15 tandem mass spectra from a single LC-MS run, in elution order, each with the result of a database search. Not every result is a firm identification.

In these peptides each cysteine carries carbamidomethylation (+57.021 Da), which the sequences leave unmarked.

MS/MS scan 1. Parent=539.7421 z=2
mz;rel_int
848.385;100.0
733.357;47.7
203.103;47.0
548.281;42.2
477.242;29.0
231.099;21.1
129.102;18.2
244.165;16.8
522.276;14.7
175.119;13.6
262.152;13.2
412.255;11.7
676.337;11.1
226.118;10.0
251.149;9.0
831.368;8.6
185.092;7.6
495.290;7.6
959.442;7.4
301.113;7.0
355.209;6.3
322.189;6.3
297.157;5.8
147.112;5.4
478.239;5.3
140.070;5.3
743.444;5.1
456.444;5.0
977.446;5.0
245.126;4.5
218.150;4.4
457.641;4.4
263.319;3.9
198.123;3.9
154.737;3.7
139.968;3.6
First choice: TEDGQASQSR
Assignment confidence: 0.99
Modified residues: none
Formula: C40H67N15O20
Bonds covered: 7 of 9
Neutral mass: 1077.470 Da
Identified fragments: 175.119 (y1); 203.103 (a2); 231.099 (b2); 245.126 (y2-NH3); 262.152 (y2); 301.113 (internal-DGQ); 477.242 (y4); 548.281 (y5); 676.337 (y6); 733.357 (y7); 831.368 (y8-NH3); 848.385 (y8)

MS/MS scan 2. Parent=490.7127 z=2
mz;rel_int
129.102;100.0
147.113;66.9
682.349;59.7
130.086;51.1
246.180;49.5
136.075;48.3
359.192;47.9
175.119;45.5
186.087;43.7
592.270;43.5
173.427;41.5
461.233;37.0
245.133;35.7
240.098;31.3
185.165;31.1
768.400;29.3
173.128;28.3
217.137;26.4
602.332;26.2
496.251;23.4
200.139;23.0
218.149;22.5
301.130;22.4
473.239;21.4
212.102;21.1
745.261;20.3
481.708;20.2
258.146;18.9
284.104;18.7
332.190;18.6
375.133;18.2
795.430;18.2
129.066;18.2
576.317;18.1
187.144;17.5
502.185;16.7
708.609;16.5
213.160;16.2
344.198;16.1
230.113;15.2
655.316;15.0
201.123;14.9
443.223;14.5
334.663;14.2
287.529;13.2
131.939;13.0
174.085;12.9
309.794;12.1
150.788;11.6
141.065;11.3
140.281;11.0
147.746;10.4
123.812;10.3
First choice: QEMMENAK
Assignment confidence: 0.99
Modified residues: none
Formula: C38H65N11O15S2
Bonds covered: 5 of 7
Neutral mass: 979.411 Da
Identified fragments: 129.102 (y1-H2O); 130.086 (y1-NH3); 147.113 (y1); 200.139 (y2-H2O); 201.123 (y2-NH3); 218.149 (y2); 230.113 (a2); 240.098 (b2-H2O); 332.190 (y3); 375.133 (internal-MEN); 443.223 (y4-H2O); 461.233 (y4); 481.708 (precursor-H2O²⁺); 592.270 (y5); 745.261 (b6-H2O)

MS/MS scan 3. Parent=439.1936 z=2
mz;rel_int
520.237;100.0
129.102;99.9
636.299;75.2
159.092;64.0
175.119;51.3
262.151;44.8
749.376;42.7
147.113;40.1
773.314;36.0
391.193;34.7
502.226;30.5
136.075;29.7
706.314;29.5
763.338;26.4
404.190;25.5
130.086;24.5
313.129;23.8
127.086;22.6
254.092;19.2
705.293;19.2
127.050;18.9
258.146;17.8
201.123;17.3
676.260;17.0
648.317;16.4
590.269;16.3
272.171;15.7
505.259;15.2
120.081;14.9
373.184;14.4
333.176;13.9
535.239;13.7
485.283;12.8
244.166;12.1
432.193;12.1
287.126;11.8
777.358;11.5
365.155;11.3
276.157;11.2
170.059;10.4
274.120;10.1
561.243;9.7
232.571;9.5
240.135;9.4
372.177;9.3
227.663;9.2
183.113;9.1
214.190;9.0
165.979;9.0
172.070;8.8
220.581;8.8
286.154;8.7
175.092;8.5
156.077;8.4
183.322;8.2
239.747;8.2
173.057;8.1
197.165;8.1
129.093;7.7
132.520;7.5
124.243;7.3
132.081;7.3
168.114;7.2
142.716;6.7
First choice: NGWEESR
Assignment confidence: 0.99
Modified residues: none
Formula: C36H52N12O14
Bonds covered: 6 of 6
Neutral mass: 876.373 Da
Identified fragments: 159.092 (W immonium); 172.070 (b2); 175.119 (y1); 262.151 (y2); 373.184 (y3-H2O); 391.193 (y3); 502.226 (y4-H2O); 520.237 (y4); 706.314 (y5); 763.338 (y6)

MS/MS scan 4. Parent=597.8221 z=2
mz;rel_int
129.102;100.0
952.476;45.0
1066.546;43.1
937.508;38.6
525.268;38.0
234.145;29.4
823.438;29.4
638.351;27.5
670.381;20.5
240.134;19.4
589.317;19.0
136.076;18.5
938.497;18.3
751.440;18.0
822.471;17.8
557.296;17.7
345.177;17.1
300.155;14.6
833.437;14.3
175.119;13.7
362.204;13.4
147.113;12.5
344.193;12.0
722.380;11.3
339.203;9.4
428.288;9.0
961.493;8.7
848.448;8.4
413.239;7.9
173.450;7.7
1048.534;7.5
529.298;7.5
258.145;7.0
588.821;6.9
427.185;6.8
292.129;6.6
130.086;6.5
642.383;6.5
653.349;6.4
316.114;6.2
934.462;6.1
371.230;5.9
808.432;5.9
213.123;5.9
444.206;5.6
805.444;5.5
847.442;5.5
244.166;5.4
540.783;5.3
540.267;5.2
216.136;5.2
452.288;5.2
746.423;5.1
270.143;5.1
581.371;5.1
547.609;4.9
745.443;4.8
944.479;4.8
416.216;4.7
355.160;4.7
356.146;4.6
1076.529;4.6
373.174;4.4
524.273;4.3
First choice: KEDALLYQSK
Assignment confidence: 0.99
Modified residues: none
Formula: C53H87N13O18
Bonds covered: 9 of 9
Neutral mass: 1193.630 Da
Identified fragments: 129.102 (y1-H2O); 130.086 (y1-NH3); 136.076 (Y immonium); 147.113 (y1); 216.136 (y2-H2O); 234.145 (y2); 240.134 (b2-H2O); 258.145 (b2); 270.143 (b5-H2O²⁺); 292.129 (internal-YQ); 300.155 (internal-DAL); 316.114 (internal-EDA); 344.193 (y3-H2O); 345.177 (a3); 355.160 (b3-H2O); 356.146 (b3-NH3); 362.204 (y3); 373.174 (b3); 413.239 (internal-DALL); 416.216 (a4); 427.185 (b4-NH3); 444.206 (b4); 525.268 (y4); 529.298 (a5); 540.267 (b5-NH3); 557.296 (b5); 588.821 (precursor-H2O²⁺); 589.317 (precursor-NH3²⁺); 638.351 (y5); 642.383 (a6); 653.349 (b6-NH3); 670.381 (b6); 751.440 (y6); 805.444 (y7-NH3); 822.471 (y7); 833.437 (b7); 937.508 (y8); 944.479 (b8-NH3); 961.493 (b8); 1048.534 (b9); 1066.546 (y9)

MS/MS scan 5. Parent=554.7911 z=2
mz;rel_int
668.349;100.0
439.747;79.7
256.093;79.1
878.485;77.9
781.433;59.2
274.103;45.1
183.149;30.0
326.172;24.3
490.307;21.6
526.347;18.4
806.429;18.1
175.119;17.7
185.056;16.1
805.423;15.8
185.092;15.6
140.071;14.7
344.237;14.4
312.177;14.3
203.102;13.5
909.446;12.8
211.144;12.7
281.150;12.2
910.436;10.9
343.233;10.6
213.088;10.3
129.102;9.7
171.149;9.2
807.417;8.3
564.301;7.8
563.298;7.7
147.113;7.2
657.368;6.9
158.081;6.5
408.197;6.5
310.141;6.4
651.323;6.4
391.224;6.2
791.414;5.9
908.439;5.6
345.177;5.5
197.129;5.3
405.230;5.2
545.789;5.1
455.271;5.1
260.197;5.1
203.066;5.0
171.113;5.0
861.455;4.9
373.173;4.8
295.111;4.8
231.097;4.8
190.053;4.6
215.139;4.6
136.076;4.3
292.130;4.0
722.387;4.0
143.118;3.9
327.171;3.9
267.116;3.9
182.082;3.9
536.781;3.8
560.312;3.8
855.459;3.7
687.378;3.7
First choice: ETPLDLQHR
Assignment confidence: 0.99
Modified residues: none
Formula: C47H77N15O16
Bonds covered: 5 of 8
Neutral mass: 1107.568 Da
Identified fragments: 175.119 (y1); 183.149 (internal-PL-CO); 203.102 (a2); 211.144 (internal-PL); 213.088 (b2-H2O); 231.097 (b2); 310.141 (b3-H2O); 312.177 (y2); 326.172 (internal-PLD); 391.224 (y6²⁺); 439.747 (y7²⁺); 545.789 (precursor-H2O²⁺); 668.349 (y5); 781.433 (y6); 861.455 (y7-NH3); 878.485 (y7)

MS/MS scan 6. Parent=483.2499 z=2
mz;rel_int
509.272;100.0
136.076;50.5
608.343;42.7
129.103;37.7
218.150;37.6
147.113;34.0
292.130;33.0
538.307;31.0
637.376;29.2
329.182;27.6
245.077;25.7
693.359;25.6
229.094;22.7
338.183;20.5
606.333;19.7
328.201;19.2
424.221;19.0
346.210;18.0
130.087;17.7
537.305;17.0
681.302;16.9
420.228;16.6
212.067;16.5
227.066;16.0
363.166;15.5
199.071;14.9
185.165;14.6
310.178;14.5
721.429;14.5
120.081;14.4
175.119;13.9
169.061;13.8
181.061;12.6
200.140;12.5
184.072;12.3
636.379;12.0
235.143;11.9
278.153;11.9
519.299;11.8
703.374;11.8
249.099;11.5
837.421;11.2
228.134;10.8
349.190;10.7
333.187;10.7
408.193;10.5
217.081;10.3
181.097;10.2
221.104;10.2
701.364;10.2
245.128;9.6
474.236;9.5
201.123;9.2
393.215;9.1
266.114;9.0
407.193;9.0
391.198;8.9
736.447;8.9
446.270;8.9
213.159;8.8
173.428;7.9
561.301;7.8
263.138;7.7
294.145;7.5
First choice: EDLVYQAK
Assignment confidence: 0.99
Modified residues: none
Formula: C43H68N10O15
Bonds covered: 6 of 7
Neutral mass: 964.485 Da
Identified fragments: 129.103 (y1-H2O); 130.087 (y1-NH3); 136.076 (Y immonium); 147.113 (y1); 200.140 (y2-H2O); 201.123 (y2-NH3); 217.081 (a2); 218.150 (y2); 227.066 (b2-H2O); 245.077 (b2); 328.201 (y3-H2O); 329.182 (y3-NH3); 346.210 (y3); 363.166 (internal-YQA); 391.198 (internal-VYQ); 509.272 (y4); 608.343 (y5); 721.429 (y6)

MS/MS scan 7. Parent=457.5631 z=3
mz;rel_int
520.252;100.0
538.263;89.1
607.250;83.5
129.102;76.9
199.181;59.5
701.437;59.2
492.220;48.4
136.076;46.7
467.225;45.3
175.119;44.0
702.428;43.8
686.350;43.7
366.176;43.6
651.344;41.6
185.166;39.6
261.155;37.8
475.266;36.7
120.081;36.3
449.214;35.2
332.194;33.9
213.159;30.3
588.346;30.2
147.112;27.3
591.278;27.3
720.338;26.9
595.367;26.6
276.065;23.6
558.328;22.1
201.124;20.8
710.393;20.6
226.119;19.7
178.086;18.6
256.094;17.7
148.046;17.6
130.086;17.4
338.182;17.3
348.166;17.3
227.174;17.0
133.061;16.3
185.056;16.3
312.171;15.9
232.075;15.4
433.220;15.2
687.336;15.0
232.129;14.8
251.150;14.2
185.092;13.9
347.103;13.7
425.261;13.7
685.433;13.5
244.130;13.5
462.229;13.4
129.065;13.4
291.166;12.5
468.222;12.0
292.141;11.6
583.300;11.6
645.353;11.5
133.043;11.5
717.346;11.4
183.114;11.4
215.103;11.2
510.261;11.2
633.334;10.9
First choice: DIHTALLDCANK
Assignment confidence: 0.99
Modified residues: only the fixed ones
Formula: C57H95N17O20S
Bonds covered: 9 of 11
Neutral mass: 1369.667 Da
Identified fragments: 129.102 (y1-H2O); 130.086 (y1-NH3); 133.043 (C(cam) immonium); 147.112 (y1); 201.124 (a2); 244.130 (y2-NH3); 261.155 (y2); 332.194 (y3); 338.182 (a3); 347.103 (internal-DCA); 348.166 (b3-H2O); 366.176 (b3); 449.214 (b4-H2O); 467.225 (b4); 492.220 (y4); 520.252 (b9²⁺); 538.263 (b5); 607.250 (y5); 633.334 (b6-H2O); 651.344 (b6); 720.338 (y6)

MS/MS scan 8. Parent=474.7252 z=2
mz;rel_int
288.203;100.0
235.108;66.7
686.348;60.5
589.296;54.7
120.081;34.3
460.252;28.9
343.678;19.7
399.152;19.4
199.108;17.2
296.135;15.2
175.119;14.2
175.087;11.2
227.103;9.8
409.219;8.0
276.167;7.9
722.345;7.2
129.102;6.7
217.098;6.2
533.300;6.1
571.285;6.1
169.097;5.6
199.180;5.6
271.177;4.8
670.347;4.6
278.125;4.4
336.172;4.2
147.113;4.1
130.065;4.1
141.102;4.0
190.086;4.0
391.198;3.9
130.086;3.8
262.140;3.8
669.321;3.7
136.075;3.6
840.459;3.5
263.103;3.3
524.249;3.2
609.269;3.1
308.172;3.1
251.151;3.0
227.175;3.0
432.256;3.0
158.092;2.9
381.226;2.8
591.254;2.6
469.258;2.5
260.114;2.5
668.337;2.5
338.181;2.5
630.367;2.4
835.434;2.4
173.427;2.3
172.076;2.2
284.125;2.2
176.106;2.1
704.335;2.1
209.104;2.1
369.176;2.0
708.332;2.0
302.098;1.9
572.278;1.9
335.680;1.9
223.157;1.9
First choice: DFPEGDIR
Assignment confidence: 0.99
Modified residues: none
Formula: C41H61N11O15
Bonds covered: 5 of 7
Neutral mass: 947.436 Da
Identified fragments: 120.081 (F immonium); 158.092 (y1-NH3); 175.119 (y1); 199.108 (internal-PE-CO); 227.103 (internal-PE); 235.108 (a2); 263.103 (b2); 271.177 (y2-NH3); 284.125 (internal-PEG); 288.203 (y2); 302.098 (internal-EGD); 343.678 (y6²⁺); 399.152 (internal-PEGD); 460.252 (y4); 571.285 (y5-H2O); 589.296 (y5); 668.337 (y6-H2O); 669.321 (y6-NH3); 686.348 (y6)

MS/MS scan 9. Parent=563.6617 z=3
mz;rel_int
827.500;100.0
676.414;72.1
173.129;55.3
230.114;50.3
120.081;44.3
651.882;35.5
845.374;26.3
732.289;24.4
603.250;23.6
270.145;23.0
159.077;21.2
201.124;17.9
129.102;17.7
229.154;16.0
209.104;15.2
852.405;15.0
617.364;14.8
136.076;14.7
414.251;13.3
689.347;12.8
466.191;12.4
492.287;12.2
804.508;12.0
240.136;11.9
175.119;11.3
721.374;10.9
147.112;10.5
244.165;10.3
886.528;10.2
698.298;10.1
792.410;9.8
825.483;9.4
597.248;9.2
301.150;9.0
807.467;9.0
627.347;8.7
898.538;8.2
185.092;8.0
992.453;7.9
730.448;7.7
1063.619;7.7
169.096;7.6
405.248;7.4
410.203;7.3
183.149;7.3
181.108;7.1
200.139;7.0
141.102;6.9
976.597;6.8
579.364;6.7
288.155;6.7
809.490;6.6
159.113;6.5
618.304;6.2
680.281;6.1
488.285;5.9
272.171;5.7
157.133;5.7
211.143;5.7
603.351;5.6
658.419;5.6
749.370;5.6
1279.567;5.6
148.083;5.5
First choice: SLSVPAASTAKPPPLPR
Assignment confidence: 0.99
Modified residues: none
Formula: C76H129N21O22
Bonds covered: 11 of 16
Neutral mass: 1687.963 Da
Identified fragments: 173.129 (a2); 175.119 (y1); 201.124 (b2); 230.114 (internal-AAS); 240.136 (internal-PAA); 270.145 (b3-H2O); 272.171 (y2); 288.155 (b3); 405.248 (internal-PPPL); 579.364 (y5); 603.351 (y12²⁺); 651.882 (y13²⁺); 676.414 (y6); 804.508 (y7); 976.597 (y9); 1063.619 (y10)

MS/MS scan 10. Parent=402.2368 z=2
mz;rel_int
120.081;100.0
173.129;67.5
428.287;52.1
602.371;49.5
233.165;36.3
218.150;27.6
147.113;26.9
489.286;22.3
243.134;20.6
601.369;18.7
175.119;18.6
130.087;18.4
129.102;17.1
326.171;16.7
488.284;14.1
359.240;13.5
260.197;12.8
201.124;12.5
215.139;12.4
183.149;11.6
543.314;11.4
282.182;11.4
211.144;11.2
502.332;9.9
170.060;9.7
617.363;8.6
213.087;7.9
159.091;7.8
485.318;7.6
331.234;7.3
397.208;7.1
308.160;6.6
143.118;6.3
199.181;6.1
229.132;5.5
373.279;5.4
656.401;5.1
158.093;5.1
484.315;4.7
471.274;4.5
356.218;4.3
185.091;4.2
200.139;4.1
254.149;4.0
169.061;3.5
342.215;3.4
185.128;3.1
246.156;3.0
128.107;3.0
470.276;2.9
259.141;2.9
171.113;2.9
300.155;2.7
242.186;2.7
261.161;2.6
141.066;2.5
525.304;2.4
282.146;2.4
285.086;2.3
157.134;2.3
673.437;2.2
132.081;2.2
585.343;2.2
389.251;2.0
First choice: FIDPLAK
Assignment confidence: 0.99
Modified residues: none
Formula: C39H62N8O10
Bonds covered: 6 of 6
Neutral mass: 802.459 Da
Identified fragments: 120.081 (F immonium); 129.102 (y1-H2O); 130.087 (y1-NH3); 147.113 (y1); 200.139 (y2-H2O); 201.124 (y2-NH3); 218.150 (y2); 233.165 (a2); 261.161 (b2); 282.182 (internal-PLA); 326.171 (internal-IDP); 331.234 (y3); 397.208 (internal-DPLA); 428.287 (y4); 525.304 (y5-H2O); 543.314 (y5); 656.401 (y6)

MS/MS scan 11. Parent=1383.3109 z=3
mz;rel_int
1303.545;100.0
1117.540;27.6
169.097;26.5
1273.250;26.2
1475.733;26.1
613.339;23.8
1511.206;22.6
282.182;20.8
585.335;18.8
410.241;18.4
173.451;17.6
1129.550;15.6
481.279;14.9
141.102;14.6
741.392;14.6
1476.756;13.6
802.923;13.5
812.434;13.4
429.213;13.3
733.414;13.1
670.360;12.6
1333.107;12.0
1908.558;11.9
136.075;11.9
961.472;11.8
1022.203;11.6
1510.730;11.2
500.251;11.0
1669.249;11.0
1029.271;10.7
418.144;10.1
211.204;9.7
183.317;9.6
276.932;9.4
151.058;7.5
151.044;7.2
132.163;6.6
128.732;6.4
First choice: APYPALQASETPEETEAEPESTSEKPSDVNTEETSVAVK
Assignment confidence: 0.90
Modified residues: none
Formula: C175H275N43O73
Bonds covered: 10 of 38
Neutral mass: 4146.911 Da
Identified fragments: 136.075 (Y immonium); 141.102 (a2); 169.097 (b2); 282.182 (internal-PAL); 410.241 (internal-PALQ); 429.213 (b4); 481.279 (internal-PALQA); 500.251 (b5); 613.339 (b6); 670.360 (internal-PYPALQ); 733.414 (y7); 741.392 (b7); 812.434 (b8); 1117.540 (y21²⁺); 1129.550 (b11); 1475.733 (y14)

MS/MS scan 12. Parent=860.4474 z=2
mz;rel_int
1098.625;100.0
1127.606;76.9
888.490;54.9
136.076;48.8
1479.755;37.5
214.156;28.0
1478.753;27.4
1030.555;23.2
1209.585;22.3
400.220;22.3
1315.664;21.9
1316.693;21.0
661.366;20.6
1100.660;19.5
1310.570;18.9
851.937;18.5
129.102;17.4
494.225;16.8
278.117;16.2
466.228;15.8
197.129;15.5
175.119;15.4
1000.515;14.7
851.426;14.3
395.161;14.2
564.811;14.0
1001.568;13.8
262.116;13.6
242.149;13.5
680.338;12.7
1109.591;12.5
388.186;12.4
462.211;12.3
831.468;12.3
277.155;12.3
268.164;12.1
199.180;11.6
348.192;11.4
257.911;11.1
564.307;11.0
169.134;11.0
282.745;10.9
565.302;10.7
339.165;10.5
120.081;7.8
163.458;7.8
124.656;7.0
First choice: QIYGCPLGGIGGGTITR
Assignment confidence: 0.99
Modified residues: only the fixed ones
Formula: C74H122N22O23S
Bonds covered: 8 of 16
Neutral mass: 1718.880 Da
Identified fragments: 136.076 (Y immonium); 175.119 (y1); 214.156 (a2); 242.149 (b2); 268.164 (internal-PLG); 277.155 (internal-IY); 388.186 (b3-NH3); 661.366 (y7); 831.468 (y9); 851.426 (precursor-H2O²⁺); 851.937 (precursor-NH3²⁺); 888.490 (y10); 1001.568 (y11); 1098.625 (y12); 1315.664 (y14); 1478.753 (y15); 1479.755 (y15+i)

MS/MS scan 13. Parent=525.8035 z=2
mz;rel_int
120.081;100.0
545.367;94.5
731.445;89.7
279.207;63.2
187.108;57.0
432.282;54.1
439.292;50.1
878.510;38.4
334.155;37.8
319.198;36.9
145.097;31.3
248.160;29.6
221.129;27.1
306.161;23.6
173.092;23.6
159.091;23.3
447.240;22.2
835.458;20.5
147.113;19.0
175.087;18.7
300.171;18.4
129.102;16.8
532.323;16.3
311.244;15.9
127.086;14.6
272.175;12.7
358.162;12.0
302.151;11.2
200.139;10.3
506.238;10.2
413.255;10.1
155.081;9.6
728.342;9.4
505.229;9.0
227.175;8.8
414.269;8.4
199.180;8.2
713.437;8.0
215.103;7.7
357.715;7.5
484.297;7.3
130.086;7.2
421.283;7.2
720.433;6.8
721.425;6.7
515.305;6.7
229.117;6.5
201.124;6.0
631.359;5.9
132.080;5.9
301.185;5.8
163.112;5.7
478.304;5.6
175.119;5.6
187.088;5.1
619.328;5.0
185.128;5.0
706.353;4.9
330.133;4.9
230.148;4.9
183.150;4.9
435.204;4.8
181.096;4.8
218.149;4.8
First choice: ATFWLLATK
Assignment confidence: 0.99
Modified residues: none
Formula: C52H79N11O12
Bonds covered: 7 of 8
Neutral mass: 1049.592 Da
Identified fragments: 120.081 (F immonium); 129.102 (y1-H2O); 130.086 (y1-NH3); 145.097 (a2); 147.113 (y1); 155.081 (b2-H2O); 159.091 (W immonium); 173.092 (b2); 185.128 (internal-LA); 199.180 (internal-LL-CO); 227.175 (internal-LL); 230.148 (y2-H2O); 248.160 (y2); 272.175 (internal-WL-CO); 300.171 (internal-WL); 301.185 (y3-H2O); 302.151 (b3-H2O); 306.161 (internal-FW-CO); 319.198 (y3); 334.155 (internal-FW); 357.715 (y6-NH3²⁺); 413.255 (internal-WLL); 414.269 (y4-H2O); 432.282 (y4); 435.204 (internal-TFW); 447.240 (internal-FWL); 506.238 (b4); 545.367 (y5); 619.328 (b5); 713.437 (y6-H2O); 731.445 (y6); 878.510 (y7)

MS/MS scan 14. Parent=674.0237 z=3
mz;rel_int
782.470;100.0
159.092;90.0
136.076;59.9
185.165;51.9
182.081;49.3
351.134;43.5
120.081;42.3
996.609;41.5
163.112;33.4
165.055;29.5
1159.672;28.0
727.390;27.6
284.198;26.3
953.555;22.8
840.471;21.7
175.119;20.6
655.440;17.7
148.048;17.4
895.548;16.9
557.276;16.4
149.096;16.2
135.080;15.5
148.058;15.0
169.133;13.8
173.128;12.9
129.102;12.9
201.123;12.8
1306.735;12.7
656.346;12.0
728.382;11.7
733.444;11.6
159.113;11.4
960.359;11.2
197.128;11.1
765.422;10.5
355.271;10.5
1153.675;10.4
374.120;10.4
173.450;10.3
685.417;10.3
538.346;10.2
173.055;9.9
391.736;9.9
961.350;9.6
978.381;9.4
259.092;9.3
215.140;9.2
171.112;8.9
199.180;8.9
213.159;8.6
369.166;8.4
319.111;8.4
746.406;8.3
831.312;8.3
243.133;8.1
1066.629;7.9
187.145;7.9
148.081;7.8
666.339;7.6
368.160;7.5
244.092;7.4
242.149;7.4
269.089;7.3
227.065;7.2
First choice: VIQDEEFYTLPFHLIR
Assignment confidence: 0.99
Modified residues: none
Formula: C96H142N22O26
Bonds covered: 9 of 15
Neutral mass: 2019.049 Da
Identified fragments: 120.081 (F immonium); 136.076 (Y immonium); 175.119 (y1); 185.165 (a2); 213.159 (b2); 374.120 (internal-DEE); 391.736 (y6²⁺); 538.346 (y4); 685.417 (y5); 782.470 (y6); 895.548 (y7); 996.609 (y8); 1159.672 (y9); 1306.735 (y10)

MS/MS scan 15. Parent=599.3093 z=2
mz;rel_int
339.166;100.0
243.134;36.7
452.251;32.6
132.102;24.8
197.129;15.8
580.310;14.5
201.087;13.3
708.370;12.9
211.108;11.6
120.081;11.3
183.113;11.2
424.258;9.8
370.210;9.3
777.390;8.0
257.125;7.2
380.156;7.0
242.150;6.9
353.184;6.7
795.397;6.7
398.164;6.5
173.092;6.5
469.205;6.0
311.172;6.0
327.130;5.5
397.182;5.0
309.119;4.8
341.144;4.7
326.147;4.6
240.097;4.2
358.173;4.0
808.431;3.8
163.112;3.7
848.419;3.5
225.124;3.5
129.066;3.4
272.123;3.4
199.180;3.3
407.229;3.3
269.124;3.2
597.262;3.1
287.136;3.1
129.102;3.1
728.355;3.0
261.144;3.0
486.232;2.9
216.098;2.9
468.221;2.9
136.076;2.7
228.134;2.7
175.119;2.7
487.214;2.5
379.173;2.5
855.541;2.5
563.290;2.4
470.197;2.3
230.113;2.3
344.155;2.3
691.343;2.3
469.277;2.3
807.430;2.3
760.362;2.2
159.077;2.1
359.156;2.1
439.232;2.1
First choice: [Gln->pyro-Glu]-QQVLDRYHR
Assignment confidence: 0.30
Competing matches: AGPSRMRHER selected as M+1 (confidence 0.20); anything else (confidence 0.50)
The fragments do not clearly separate these candidates.
Neutral mass: 1196.604 Da
Identified fragments for the leading candidate: 136.076 (Y immonium); 175.119 (y1); 240.097 (b2); 311.172 (a3); 339.166 (b3); 353.184 (b6-H2O²⁺); 424.258 (a4); 452.251 (b4); 728.355 (y5-H2O)

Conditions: The sample originates from Homo sapiens. Recorded for this sample: strain: HEK293T; material: cells; genotype: 3x-FLAG-viperin overexpression; treatment: anti-FLAG pull-down; extract: anti-FLAG immunoprecipitation. The digest was prepared with trypsin. The measurements used Orbitrap Fusion as the mass spectrometer and HCD for fragmentation.